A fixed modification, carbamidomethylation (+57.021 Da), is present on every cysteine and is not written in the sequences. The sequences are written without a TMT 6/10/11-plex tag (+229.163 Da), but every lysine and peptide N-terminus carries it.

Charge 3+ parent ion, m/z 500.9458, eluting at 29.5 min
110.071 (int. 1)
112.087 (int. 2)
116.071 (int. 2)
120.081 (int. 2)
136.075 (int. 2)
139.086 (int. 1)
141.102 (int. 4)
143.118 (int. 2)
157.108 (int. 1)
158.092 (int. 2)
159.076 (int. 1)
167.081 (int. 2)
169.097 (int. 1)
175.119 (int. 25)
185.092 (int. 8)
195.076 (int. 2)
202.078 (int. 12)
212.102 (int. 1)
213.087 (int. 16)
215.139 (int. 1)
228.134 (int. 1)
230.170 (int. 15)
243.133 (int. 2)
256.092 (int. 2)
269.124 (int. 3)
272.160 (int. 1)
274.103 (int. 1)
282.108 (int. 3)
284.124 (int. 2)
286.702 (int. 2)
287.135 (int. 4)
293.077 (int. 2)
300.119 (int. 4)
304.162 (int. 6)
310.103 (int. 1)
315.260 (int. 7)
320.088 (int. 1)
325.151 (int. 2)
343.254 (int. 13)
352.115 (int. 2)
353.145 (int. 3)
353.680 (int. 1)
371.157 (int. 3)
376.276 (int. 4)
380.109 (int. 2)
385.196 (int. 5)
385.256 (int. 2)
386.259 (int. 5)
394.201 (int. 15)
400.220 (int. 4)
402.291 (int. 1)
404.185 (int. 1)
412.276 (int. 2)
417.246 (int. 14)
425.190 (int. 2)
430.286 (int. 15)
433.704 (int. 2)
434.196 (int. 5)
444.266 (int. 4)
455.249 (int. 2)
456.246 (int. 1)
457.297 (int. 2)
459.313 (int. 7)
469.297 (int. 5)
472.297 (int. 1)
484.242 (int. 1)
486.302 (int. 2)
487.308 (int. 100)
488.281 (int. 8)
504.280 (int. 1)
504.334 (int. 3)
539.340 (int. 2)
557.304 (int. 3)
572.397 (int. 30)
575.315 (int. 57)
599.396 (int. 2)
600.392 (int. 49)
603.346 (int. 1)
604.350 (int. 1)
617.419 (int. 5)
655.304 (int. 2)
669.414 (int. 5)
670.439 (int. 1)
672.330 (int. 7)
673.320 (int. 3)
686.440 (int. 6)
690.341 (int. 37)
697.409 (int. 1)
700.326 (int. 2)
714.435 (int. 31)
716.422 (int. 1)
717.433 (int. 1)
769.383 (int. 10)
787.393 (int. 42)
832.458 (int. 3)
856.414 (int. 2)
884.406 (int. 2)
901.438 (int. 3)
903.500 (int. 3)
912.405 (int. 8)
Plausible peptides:
1. ISGINPDSALER: 85%
2. ISGLNPDSALER: 15%
Leucine and isoleucine cannot be told apart here.
Calculated monoisotopic mass: 1499.8147 Da
Precursor error: +0.6 ppm
Bonds covered: 11 of 11
Neutral mass: 1499.816 Da
Peak labels for the leading candidate: {"175.119": "y1", "304.162": "y2", "417.246": "y3", "488.281": "y4", "575.315": "y5", "690.341": "y6", "787.393": "y7", "394.201": "y7^2", "901.438": "y8", "343.254": "b1", "430.286": "b2", "487.308": "b3", "600.392": "b4", "714.435": "b5", "157.108": "y1-18", "158.092": "y1-17", "287.135": "y2-17", "400.220": "y3-17", "557.304": "y5-18", "672.330": "y6-18", "673.320": "y6-17", "769.383": "y7-18", "385.196": "y7-18^2", "884.406": "y8-17", "412.276": "b2-18", "469.297": "b3-18", "697.409": "b5-17", "315.260": "a1", "402.291": "a2", "459.313": "a3", "572.397": "a4", "686.440": "a5", "159.076": "int. SA", "185.092": "int. PD-28", "212.102": "int. NP", "213.087": "int. PD", "215.139": "int. LE-28", "228.134": "int. IN", "243.133": "int. LE", "256.092": "int. DSA-18", "272.160": "int. SAL", "274.103": "int. DSA", "282.108": "int. PDS-18", "300.119": "int. PDS", "371.157": "int. PDSA", "484.242": "int. PDSAL", "112.087": "Imm-R-17", "230.170": "tag ion"}

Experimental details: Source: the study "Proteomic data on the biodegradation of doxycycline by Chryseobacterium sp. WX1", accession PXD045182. The analysed material came from Chryseobacterium sp. P567. Conditions of this sample: strain: WX1; material: cells; time: 24 h; medium: doxycycline degradation medium. Digestion of the proteins employed trypsin. The peptide ions were fragmented by HCD; the mass spectrometer was Orbitrap Exploris 480.